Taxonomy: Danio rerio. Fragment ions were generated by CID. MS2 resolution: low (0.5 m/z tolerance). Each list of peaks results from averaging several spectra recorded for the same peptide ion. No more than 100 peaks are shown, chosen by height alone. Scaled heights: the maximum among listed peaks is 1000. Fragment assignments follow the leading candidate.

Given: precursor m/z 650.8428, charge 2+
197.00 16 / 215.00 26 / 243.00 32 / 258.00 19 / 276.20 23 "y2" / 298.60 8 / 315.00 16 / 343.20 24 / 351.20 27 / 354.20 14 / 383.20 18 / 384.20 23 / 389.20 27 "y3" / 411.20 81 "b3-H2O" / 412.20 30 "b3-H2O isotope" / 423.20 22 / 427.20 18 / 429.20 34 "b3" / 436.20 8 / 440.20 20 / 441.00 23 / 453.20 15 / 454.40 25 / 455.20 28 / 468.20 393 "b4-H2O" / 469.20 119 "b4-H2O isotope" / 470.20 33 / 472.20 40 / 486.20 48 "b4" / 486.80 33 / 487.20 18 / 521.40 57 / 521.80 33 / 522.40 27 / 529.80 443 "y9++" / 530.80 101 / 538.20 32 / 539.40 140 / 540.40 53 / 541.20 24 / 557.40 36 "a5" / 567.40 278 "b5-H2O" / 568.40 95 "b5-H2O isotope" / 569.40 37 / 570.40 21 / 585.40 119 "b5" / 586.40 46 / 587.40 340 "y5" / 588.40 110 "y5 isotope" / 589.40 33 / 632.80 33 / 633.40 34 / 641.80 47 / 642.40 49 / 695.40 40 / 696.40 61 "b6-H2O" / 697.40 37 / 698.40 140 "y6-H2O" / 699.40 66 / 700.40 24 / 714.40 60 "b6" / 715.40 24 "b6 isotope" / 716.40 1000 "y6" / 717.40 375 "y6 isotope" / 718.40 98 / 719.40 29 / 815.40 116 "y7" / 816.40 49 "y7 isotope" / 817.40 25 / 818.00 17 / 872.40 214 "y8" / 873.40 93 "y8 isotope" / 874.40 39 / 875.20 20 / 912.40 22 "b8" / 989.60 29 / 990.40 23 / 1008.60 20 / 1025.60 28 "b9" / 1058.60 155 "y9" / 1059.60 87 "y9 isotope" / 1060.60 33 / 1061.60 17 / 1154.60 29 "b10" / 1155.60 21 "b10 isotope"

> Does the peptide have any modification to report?
Nope.

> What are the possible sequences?
EIWGVEPTLEK
P(correct): 99%